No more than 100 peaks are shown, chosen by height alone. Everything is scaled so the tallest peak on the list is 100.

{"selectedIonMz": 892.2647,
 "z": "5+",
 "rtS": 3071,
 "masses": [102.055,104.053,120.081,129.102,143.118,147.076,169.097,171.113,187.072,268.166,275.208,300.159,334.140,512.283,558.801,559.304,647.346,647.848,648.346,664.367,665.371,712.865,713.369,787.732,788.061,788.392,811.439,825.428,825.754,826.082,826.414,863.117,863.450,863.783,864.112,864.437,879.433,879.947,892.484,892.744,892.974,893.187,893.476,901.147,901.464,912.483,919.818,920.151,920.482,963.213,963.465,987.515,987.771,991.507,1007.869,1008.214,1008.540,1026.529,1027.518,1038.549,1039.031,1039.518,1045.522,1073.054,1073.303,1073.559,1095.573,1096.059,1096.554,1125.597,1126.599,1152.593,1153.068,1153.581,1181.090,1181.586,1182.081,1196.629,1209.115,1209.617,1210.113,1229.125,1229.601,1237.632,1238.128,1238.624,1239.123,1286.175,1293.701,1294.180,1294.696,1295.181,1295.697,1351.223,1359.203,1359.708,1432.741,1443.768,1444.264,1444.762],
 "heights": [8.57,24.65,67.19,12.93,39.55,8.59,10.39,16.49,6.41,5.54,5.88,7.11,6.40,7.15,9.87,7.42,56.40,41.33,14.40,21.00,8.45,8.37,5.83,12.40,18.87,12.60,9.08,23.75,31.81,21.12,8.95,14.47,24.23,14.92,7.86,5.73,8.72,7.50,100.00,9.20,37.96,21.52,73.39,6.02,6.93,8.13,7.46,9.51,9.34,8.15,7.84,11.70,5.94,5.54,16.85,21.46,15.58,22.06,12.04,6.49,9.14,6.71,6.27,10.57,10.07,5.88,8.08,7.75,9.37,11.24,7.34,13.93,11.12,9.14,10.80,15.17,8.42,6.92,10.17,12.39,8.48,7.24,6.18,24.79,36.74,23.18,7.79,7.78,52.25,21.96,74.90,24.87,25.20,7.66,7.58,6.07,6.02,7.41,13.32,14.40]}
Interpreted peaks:
275.208	y_2
664.367	y_5
811.439	y_6
912.483	y_7
1026.529	y_8
1125.597	y_9
1196.629	y_10
1293.701	y_11
647.346	y_11++
712.865	y_12++
879.433	y_15++
171.113	b_2
512.283	b_5
1181.090	b_21++
787.732	b_21+++
1237.632	b_22++
825.428	b_22+++
1294.180	b_23++
863.117	b_23+++
919.818	b_25+++
1443.768	b_26++
129.102	y_1-H2O
1229.125	b_22-NH3++
143.118	a_2
169.097	int PA
187.072	int DA
268.166	int PAV
300.159	int DAL
334.140	int GEF
102.055	immonium E
104.053	immonium M
120.081	immonium F
647.848	y_11++ 13C
648.346	y_11++ 13C2
665.371	y_5 13C
713.369	y_12++ 13C
788.061	b_21+++ 13C
788.392	b_21+++ 13C2
863.450	b_23+++ 13C
863.783	b_23+++ 13C2
864.112	b_23+++ 13C3
920.151	b_25+++ 13C
920.482	b_25+++ 13C2
1126.599	y_9 13C
1181.586	b_21++ 13C
1182.081	b_21++ 13C2
1238.128	b_22++ 13C
1238.624	b_22++ 13C2
1239.123	b_22++ 13C3
1294.696	y_11 13C
1295.697	y_11 13C2
1444.264	b_26++ 13C
1444.762	b_26++ 13C2
Candidates: {"AVNNLVDSHHYVDALERLNEALLIGEFMPAVNTFPYEKK": "probable"}
Precursor mass error: +7.7 ppm
Intensity explained: 58%
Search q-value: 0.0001
Protein's organism: Akkermansia muciniphila

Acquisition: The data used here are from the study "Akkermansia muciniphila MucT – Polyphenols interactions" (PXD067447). The material is from Akkermansia muciniphila ATCC BAA-835. Recorded for this sample: strain: MucT (ATCC BAA-835); material: cells; medium: basal medium; treatment: vehicle control; time: 12 h. Proteolysis was carried out with trypsin. Measured on Orbitrap Exploris 480 (HCD).